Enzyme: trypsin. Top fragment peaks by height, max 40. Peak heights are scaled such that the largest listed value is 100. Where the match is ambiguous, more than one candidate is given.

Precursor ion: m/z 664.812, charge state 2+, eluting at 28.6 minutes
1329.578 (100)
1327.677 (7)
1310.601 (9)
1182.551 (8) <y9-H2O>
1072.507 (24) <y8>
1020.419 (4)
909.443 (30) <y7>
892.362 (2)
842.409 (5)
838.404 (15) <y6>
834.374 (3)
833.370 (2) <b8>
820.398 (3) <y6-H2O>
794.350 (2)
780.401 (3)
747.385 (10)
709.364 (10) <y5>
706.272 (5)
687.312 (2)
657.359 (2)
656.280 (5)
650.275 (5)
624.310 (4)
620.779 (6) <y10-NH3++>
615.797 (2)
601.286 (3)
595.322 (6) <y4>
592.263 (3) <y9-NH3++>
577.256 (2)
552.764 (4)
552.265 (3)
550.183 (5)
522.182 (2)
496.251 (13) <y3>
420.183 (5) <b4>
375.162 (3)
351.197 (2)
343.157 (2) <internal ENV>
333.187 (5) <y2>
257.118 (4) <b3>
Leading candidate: AGQYAENVYWK (99%)
Calculated mass: 1327.6197 Da | Explained intensity: 41% | Cleavages seen: 7 of 10